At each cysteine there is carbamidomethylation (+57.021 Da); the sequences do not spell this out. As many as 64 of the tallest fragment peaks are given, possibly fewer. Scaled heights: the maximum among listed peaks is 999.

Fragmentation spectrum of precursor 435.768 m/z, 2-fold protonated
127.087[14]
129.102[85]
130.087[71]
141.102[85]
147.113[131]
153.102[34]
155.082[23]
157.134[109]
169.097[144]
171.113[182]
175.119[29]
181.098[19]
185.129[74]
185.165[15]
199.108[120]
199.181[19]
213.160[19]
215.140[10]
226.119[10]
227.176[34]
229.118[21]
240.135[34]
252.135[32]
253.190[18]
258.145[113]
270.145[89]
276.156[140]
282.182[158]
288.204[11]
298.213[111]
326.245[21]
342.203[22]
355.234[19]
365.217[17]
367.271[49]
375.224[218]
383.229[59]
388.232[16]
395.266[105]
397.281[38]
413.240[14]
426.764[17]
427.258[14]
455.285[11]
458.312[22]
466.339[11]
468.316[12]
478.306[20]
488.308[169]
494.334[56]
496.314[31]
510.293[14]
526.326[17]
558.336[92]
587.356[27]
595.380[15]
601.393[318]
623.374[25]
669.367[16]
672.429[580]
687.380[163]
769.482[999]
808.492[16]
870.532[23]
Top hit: TPALIVEK
Reliability: 0.99
Chemical formula: C40H71N9O12; Calculated mass: 869.5222 Da; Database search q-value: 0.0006
Fragment ions:
- 129.10: y1-18
- 130.09: y1-17
- 141.10: int. PA-28
- 147.11: y1
- 157.13: int. AL-28
- 169.10: int. PA
- 171.11: a2
- 181.10: b2-18
- 185.13: int. AL
- 185.17: int. IV-28
- 199.11: b2
- 199.18: int. LI-28
- 213.16: int. IV
- 227.18: int. LI
- 229.12: int. VE
- 252.14: b3-18
- 258.15: y2-18
- 270.15: b3
- 276.16: y2
- 282.18: int. PAL
- 298.21: int. ALI
- 326.25: int. LIV
- 342.20: int. IVE
- 355.23: a4
- 365.22: b4-18
- 375.22: y3
- 383.23: b4
- 395.27: int. PALI
- 397.28: int. ALIV
- 426.76: prec-18^2+
- 427.26: prec-17^2+
- 455.29: int. LIVE
- 468.32: a5
- 478.31: b5-18
- 488.31: y4
- 494.33: int. PALIV
- 496.31: b5
- 595.38: b6
- 601.39: y5
- 623.37: int. PALIVE
- 672.43: y6
- 769.48: y7
- 870.53: prec

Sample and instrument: Species in the dataset: Spodoptera frugiperda and Trichoplusia ni. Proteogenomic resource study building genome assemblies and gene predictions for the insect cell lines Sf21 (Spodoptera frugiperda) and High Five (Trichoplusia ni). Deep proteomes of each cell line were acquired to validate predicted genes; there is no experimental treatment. Proteolysis: trypsin. Processing: isotope clusters collapsed and converted to charge 1; other peaks left as measured.